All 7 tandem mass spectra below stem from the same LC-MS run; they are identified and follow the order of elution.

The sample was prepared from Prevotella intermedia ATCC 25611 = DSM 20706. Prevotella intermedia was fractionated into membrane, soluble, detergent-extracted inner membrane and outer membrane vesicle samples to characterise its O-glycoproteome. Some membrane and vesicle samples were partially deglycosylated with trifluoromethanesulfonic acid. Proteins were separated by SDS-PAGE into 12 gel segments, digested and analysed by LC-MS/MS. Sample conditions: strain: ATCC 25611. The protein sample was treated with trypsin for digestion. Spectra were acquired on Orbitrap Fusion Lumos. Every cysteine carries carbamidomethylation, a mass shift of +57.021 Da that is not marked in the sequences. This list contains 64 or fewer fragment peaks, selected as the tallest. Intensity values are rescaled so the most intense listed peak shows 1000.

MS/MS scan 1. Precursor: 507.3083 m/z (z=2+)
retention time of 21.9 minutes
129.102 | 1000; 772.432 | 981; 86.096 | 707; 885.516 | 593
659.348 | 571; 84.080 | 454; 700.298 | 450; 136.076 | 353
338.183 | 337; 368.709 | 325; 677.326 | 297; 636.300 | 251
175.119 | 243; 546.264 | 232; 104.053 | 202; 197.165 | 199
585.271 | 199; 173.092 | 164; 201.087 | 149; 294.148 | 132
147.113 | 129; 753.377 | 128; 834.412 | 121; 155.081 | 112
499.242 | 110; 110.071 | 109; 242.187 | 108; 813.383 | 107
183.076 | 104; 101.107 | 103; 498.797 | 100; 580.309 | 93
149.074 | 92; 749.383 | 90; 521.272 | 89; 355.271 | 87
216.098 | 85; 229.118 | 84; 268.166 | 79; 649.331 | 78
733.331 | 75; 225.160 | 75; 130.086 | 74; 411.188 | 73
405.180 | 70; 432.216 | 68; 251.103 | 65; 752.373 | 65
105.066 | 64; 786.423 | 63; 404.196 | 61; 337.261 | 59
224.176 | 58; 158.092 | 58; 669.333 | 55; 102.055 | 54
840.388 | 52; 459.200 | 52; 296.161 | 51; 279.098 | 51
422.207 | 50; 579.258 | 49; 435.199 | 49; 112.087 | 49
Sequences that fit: {"KLILNQER": 0.99}
Monoisotopic mass: 1012.6029 Da
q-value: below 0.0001
Labelled peaks:
84.080 → immonium K-NH3
86.096 → immonium L/I
101.107 → a1
102.055 → immonium E
112.087 → immonium R-NH3
158.092 → y1-NH3
175.119 → y1
224.176 → b2-H2O
225.160 → b2-NH3
242.187 → b2
337.261 → b3-H2O
355.271 → b3
432.216 → y3
498.797 → parent-NH3++
546.264 → y4
659.348 → y5
772.432 → y6
885.516 → y7
Likely co-fragmented peptide: EAIDYQM[Oxidation]K (2+, m/z 507.23): y1 147.113, b2 201.087, y2 294.148, y3 422.207, y4 585.271, y5 700.298, y6 813.383

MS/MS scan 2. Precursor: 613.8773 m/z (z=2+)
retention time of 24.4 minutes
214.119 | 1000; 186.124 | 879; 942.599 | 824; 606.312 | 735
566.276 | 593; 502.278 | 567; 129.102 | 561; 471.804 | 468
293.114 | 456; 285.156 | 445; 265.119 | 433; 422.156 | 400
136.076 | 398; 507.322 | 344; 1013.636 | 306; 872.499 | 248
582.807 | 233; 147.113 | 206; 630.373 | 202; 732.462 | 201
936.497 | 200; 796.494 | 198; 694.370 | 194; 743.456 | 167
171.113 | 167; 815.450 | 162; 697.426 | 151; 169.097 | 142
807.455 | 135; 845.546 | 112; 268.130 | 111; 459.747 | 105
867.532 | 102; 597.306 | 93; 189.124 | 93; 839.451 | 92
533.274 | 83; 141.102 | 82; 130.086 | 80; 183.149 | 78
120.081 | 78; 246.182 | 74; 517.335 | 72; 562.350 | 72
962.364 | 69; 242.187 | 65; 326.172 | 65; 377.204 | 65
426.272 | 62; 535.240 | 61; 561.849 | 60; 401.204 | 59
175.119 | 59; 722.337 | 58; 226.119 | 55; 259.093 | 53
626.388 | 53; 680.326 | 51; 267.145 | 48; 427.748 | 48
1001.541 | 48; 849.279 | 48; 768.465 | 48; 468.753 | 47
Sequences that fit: {"NVAPLSKTVAVK": 0.99}
Monoisotopic mass: 1225.7394 Da
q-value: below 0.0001
Protein: Lipocalin-like domain-containing protein (CTM62_06575, A0A2D3L7J4)
Labelled peaks:
129.102 → y1-H2O
130.086 → y1-NH3
147.113 → y1
186.124 → a2
214.119 → b2
246.182 → y2
267.145 → b3-H2O
268.130 → b3-NH3
285.156 → b3
426.272 → int PLSK
471.804 → y9++
507.322 → y10++
517.335 → y5
626.388 → int PLSKTV
732.462 → y7
845.546 → y8
942.599 → y9
1013.636 → y10

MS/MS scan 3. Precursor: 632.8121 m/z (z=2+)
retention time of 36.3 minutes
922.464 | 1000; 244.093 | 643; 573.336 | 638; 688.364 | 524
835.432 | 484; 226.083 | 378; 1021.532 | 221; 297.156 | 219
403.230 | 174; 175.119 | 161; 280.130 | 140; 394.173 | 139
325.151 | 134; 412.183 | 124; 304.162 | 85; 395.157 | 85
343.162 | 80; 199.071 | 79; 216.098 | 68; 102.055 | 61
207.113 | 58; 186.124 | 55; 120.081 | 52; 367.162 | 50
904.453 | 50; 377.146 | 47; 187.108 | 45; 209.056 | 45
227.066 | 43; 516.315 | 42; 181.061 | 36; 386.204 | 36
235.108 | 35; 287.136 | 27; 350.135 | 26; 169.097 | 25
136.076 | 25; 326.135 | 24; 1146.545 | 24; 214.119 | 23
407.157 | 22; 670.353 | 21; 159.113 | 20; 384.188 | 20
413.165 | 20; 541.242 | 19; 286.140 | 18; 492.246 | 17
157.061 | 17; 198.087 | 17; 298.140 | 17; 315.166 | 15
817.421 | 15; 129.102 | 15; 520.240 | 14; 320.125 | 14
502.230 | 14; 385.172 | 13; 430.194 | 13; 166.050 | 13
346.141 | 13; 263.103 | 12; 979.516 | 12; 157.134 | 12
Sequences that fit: {"ENVSFDGIVER": 0.99}
Monoisotopic mass: 1263.6095 Da
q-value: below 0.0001
Protein: Proline--tRNA ligase (proS, A0A2M8M3A4)
Labelled peaks:
102.055 → a1
120.081 → immonium F
159.113 → int VS-CO
169.097 → int VS-H2O
175.119 → y1
186.124 → int NV-CO
187.108 → int VS
207.113 → int SF-CO
214.119 → int NV
216.098 → a2
226.083 → b2-H2O
227.066 → b2-NH3
235.108 → int SF
244.093 → b2
263.103 → int FD
286.140 → int DGI
287.136 → y2-NH3
304.162 → y2
315.166 → a3
320.125 → int FDG
325.151 → b3-H2O
326.135 → b3-NH3
343.162 → b3
350.135 → int SFD
386.204 → y3-NH3
403.230 → y3
407.157 → int SFDG
412.183 → b4-H2O
413.165 → b4-NH3
430.194 → b4
516.315 → y4
573.336 → y5
670.353 → y6-H2O
688.364 → y6
817.421 → y7-H2O
835.432 → y7
904.453 → y8-H2O
922.464 → y8
1021.532 → y9

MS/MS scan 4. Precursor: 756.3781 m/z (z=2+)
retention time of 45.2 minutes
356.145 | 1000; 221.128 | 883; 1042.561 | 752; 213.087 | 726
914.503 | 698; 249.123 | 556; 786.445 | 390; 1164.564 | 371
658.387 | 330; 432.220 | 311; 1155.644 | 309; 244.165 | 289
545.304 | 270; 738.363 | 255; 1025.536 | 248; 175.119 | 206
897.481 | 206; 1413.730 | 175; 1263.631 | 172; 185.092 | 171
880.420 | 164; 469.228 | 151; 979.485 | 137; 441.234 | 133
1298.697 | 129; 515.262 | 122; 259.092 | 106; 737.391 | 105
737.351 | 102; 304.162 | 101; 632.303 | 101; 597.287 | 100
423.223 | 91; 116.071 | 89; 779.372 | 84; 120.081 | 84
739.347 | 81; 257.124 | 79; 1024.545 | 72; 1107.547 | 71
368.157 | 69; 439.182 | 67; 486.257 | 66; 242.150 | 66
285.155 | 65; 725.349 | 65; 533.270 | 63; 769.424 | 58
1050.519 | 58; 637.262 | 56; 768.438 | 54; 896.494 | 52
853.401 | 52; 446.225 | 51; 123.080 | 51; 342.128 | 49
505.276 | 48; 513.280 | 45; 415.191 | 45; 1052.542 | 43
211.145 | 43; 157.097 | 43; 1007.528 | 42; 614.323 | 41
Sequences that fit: {"TFVGGAVTFWSDPK": 0.99}
Monoisotopic mass: 1510.7456 Da
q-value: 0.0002
Labelled peaks:
120.081 → immonium F
221.128 → a2
244.165 → y2
249.123 → b2
285.155 → int VGGA
446.225 → y4
505.276 → a6
515.262 → b6-H2O
533.270 → b6
614.323 → b7-H2O
632.303 → y5
779.372 → y6
880.420 → y7
979.485 → y8
1050.519 → y9
1107.547 → y10
1164.564 → y11
1263.631 → y12

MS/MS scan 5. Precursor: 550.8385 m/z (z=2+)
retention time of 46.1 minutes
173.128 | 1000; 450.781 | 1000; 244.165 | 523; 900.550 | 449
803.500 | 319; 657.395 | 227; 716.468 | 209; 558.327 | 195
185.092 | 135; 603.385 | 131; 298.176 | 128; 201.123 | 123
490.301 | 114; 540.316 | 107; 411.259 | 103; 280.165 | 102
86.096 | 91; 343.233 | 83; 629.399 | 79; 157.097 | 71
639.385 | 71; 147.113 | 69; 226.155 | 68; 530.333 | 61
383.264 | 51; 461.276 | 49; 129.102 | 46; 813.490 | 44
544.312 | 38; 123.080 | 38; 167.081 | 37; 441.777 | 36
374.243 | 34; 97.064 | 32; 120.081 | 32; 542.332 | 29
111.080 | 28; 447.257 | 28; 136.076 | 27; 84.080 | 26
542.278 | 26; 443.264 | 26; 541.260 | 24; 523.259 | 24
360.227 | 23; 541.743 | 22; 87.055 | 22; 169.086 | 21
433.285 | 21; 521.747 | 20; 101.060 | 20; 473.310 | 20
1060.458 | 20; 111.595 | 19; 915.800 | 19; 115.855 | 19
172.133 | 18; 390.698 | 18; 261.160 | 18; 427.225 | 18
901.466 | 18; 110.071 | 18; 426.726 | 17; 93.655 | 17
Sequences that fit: {"SIPSLLFVPK": 0.99}
Monoisotopic mass: 1099.6641 Da
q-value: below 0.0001
Protein: Thioredoxin (trxA, A0A2G8I7N2)
Labelled peaks:
84.080 → immonium K-NH3
86.096 → immonium L/I
120.081 → immonium F
129.102 → y1-H2O
147.113 → y1
157.097 → int PS-CO
167.081 → int PS-H2O
173.128 → a2
185.092 → int PS
201.123 → b2
226.155 → y2-H2O
244.165 → y2
261.160 → int LF
280.165 → b3-H2O
298.176 → b3
343.233 → y3
360.227 → int LFV
374.243 → int LLF
411.259 → int IPSL
441.777 → y8-H2O++
450.781 → y8++
461.276 → int SLLF
473.310 → int LLFV
490.301 → y4
558.327 → int PSLLF
603.385 → y5
657.395 → int PSLLFV
716.468 → y6
803.500 → y7
900.550 → y8

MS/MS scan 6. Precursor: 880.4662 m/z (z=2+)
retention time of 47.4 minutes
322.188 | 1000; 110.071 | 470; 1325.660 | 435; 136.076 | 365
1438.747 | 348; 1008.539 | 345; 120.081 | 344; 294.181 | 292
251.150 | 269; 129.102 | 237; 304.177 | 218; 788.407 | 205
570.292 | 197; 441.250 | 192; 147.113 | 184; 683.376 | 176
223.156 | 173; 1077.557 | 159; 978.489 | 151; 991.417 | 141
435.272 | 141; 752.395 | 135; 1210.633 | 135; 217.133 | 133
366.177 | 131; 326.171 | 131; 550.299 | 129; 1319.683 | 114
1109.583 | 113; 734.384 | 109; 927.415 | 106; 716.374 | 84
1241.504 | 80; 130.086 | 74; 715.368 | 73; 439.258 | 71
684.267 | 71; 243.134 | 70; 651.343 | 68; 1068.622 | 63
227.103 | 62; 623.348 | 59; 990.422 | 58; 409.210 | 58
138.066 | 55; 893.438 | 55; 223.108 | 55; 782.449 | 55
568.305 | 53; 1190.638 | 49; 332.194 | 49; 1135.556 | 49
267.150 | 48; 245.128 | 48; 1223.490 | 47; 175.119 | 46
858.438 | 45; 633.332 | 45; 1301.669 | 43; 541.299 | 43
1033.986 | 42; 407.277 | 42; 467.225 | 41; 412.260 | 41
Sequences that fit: {"ALHLDTTPEVIEFFK": 0.99}
Monoisotopic mass: 1758.9192 Da
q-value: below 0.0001
Labelled peaks:
110.071 → immonium H
120.081 → immonium F
129.102 → y1-H2O
130.086 → y1-NH3
147.113 → y1
223.156 → int LH-CO
227.103 → int PE
243.134 → int IE
251.150 → int LH
294.181 → y2
304.177 → b3-H2O
322.188 → b3
326.171 → int PEV
366.177 → int HLD
407.277 → a4
435.272 → b4
439.258 → int PEVI
441.250 → y3
467.225 → int HLDT
550.299 → b5
570.292 → y4
623.348 → a6
633.332 → b6-H2O
651.343 → b6
683.376 → y5
715.368 → int PEVIEF
734.384 → b7-H2O
752.395 → b7
782.449 → y6
788.407 → y13++
978.489 → b9
1008.539 → y8
1077.557 → b10
1109.583 → y9
1190.638 → b11
1210.633 → y10
1301.669 → b12-H2O
1319.683 → b12
1325.660 → y11
1438.747 → y12

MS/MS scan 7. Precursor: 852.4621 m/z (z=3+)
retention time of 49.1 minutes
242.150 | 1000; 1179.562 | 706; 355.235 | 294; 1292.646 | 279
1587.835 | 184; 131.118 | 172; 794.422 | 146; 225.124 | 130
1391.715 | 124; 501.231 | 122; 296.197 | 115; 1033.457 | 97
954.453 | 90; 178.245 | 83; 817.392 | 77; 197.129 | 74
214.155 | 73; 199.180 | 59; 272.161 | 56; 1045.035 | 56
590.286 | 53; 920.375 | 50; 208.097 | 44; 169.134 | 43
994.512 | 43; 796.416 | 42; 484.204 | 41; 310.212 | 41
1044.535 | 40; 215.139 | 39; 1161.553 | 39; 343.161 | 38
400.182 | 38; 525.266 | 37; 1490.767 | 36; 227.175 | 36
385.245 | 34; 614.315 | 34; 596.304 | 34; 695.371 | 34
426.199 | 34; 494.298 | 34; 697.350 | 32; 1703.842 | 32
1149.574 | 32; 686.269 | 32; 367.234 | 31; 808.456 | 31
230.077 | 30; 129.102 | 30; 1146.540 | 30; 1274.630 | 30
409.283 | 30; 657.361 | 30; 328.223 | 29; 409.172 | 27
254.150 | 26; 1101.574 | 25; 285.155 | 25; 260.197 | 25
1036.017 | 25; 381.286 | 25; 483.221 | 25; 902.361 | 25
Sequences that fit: {"LQIITGLNDPVVLPQHCYSFLK": 0.99}
Monoisotopic mass: 2554.3618 Da
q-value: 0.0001
Labelled peaks:
129.102 → y1-H2O
169.134 → int PV-CO
197.129 → int PV
199.180 → int II-CO
214.155 → a2
215.139 → int IT
225.124 → b2-NH3
227.175 → int II
230.077 → int ND
242.150 → b2
254.150 → int ITG-H2O
260.197 → y2
272.161 → int ITG
285.155 → int GLN
296.197 → int PVV
310.212 → int VLP
328.223 → int IIT
343.161 → int LND
355.235 → b3
385.245 → int IITG
400.182 → int GLND
409.283 → int PVVL
426.199 → int NDPV
494.298 → y4
590.286 → y9++
657.361 → y5
686.269 → int PQHCY
794.422 → y13++
817.392 → y6
954.453 → y7
1036.017 → y18-NH3++
1044.535 → y18++
1045.035 → y18++ iso1
1161.553 → y9-H2O
1179.562 → y9
1274.630 → y10-H2O
1292.646 → y10
1391.715 → y11
1587.835 → y13